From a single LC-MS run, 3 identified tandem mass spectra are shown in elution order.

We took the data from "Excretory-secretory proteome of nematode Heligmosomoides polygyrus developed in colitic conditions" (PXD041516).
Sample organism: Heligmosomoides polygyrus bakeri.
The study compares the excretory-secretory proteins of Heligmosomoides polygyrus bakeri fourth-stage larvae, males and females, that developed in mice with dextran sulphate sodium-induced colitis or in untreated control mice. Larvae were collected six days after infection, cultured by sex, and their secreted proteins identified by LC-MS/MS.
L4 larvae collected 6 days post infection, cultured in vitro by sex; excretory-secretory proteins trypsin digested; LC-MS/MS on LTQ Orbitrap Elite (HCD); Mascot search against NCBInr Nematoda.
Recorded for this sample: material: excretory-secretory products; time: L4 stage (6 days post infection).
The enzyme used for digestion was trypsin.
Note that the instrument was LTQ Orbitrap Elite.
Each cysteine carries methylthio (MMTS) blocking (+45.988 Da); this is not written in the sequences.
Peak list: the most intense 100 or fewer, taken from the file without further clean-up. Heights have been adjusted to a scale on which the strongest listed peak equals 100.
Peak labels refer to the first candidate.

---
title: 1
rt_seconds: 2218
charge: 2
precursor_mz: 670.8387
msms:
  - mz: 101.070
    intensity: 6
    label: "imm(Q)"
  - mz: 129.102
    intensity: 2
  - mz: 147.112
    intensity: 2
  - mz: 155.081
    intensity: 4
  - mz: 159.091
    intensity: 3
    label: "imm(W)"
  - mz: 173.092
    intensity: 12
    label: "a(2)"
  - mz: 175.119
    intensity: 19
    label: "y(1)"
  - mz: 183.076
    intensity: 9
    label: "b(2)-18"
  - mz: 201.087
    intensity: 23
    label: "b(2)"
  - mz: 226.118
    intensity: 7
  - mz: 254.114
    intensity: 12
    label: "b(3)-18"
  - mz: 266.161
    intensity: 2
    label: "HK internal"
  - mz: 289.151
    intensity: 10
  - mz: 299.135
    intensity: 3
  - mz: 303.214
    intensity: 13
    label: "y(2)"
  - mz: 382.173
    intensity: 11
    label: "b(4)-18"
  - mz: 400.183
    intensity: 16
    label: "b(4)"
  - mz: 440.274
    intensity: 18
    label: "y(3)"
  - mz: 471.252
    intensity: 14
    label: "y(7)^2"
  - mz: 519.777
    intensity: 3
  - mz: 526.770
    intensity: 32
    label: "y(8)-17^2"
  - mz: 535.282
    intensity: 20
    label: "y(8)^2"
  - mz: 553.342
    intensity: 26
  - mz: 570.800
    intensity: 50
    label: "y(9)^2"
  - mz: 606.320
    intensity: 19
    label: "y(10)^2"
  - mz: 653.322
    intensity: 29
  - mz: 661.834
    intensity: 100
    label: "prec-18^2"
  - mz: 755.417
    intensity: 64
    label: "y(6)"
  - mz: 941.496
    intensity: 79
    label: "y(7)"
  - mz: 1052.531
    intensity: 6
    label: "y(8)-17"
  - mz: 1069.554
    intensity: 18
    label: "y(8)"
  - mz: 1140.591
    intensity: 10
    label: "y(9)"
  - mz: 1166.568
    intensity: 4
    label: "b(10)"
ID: EAAQWSDIHKR (prob. 0.99)
PTMs: none | Theoretical neutral mass: 1339.6633 Da | Share of listed intensity explained: 87%

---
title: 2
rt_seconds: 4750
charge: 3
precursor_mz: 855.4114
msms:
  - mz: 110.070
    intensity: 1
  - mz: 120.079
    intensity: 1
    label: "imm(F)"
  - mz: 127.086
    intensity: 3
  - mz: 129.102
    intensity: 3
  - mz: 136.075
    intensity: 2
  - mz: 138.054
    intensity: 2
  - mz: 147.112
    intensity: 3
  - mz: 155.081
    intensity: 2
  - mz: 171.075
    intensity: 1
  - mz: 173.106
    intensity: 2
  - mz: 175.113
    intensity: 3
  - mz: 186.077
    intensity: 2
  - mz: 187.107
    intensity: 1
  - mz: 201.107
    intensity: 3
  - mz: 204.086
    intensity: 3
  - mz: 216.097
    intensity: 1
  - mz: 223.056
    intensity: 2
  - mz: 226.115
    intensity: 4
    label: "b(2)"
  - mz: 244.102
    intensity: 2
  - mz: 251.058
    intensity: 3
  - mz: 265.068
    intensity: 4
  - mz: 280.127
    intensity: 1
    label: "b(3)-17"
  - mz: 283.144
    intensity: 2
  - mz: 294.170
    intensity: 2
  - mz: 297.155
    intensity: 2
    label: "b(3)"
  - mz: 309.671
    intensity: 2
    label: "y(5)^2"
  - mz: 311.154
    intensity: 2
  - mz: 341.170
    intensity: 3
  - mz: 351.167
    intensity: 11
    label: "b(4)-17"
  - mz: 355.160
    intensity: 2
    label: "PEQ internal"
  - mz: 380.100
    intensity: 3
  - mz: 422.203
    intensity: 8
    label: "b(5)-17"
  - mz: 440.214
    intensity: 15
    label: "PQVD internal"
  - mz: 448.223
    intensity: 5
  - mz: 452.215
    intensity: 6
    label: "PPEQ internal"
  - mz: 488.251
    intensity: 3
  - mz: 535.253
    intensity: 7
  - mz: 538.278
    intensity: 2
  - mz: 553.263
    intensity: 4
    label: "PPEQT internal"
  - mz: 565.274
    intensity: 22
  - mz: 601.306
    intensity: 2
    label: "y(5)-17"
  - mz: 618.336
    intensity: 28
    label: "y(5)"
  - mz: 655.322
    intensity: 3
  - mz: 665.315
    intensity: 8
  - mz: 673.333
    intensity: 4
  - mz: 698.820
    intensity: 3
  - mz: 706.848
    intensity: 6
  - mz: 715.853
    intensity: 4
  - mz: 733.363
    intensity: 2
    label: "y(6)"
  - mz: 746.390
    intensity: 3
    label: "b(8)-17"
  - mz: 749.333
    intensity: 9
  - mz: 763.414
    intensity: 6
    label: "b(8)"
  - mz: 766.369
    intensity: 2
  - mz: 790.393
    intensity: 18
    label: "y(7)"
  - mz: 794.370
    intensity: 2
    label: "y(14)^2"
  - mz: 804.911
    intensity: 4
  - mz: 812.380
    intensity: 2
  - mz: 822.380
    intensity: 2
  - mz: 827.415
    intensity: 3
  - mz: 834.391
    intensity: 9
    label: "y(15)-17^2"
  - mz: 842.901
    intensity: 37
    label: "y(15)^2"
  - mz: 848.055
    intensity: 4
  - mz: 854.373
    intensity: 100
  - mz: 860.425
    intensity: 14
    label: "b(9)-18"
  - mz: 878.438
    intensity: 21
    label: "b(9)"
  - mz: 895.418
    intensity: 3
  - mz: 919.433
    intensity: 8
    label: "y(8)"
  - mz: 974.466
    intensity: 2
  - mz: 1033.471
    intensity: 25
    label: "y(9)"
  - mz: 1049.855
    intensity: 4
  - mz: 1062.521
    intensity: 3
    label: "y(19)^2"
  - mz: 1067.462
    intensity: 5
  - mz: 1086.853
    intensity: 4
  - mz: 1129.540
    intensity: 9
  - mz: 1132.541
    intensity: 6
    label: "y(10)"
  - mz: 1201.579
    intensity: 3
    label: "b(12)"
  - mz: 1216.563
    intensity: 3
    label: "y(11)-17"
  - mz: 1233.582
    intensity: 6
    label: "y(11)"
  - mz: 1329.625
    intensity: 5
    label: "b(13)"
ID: QPAAAPQVDPPEQTVNEGDPAQFR via the M+2 peak (prob. 0.99)
PTMs: none | Theoretical neutral mass: 2561.2146 Da | Share of listed intensity explained: 48%

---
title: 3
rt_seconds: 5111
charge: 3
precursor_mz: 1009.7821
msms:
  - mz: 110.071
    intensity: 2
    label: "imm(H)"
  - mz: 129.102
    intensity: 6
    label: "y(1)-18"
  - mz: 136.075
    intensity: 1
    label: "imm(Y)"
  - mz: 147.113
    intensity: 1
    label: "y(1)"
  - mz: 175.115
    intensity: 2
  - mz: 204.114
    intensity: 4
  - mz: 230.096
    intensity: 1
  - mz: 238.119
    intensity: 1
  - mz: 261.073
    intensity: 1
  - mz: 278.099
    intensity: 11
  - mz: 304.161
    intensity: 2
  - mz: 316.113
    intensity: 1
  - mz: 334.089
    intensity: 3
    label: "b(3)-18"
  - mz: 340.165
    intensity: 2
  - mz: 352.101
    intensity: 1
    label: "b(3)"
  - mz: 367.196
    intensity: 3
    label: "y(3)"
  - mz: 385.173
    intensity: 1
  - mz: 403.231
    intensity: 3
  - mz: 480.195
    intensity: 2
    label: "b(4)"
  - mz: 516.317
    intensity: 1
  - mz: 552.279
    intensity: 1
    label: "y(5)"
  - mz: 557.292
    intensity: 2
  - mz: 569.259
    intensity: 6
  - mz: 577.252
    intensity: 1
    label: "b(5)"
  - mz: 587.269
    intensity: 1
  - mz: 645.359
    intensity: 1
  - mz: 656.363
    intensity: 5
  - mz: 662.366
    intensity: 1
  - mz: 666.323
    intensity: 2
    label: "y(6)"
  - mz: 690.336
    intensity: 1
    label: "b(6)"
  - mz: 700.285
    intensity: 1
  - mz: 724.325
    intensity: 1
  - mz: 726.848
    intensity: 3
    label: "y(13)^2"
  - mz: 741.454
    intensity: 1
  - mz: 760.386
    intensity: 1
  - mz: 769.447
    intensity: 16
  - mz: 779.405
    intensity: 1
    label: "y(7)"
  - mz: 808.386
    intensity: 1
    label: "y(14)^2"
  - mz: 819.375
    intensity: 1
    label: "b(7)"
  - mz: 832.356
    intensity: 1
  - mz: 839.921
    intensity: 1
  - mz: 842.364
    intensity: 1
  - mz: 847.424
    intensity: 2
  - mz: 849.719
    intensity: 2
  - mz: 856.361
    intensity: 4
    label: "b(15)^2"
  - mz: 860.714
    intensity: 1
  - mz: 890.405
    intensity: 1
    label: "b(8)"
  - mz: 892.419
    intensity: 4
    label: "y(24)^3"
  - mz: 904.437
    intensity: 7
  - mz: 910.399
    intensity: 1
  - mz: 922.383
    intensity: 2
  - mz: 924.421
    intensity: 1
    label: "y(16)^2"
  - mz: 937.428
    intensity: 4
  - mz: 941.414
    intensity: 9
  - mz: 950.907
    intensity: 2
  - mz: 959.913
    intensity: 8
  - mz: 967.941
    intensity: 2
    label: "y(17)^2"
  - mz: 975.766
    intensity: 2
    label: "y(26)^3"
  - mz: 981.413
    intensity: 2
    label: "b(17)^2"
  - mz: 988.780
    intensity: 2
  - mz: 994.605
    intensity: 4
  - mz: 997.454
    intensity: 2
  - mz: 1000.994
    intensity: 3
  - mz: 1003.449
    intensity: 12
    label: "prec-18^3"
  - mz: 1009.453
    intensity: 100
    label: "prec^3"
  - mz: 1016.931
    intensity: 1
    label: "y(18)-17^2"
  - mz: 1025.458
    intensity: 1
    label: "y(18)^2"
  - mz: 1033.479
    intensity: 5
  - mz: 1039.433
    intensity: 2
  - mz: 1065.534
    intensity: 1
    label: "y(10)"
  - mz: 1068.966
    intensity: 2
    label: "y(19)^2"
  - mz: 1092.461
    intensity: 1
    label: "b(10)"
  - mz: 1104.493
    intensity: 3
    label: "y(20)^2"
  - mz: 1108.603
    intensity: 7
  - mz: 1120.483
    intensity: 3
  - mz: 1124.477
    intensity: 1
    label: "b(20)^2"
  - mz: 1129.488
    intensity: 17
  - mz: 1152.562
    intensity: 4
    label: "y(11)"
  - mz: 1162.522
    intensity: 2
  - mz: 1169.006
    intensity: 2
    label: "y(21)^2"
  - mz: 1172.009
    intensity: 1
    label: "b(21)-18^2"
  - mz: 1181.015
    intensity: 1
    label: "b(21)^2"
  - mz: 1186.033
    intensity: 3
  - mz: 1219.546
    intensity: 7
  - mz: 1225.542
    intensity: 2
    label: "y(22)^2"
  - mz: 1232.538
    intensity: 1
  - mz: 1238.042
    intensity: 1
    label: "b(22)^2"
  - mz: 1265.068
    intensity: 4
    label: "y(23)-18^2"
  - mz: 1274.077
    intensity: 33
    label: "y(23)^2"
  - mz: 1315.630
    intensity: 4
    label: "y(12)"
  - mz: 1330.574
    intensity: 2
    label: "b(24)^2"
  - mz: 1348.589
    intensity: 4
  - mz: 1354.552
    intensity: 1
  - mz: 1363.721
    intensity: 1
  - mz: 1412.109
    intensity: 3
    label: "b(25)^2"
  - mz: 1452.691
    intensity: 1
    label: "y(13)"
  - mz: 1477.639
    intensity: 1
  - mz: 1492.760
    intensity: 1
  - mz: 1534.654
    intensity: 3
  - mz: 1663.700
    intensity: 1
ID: TTCKPLEASDSMTYHYSQGTINGQYGK via the M+1 peak (prob. 0.99)
PTMs: only the fixed ones | Theoretical neutral mass: 3025.3256 Da | Share of listed intensity explained: 57%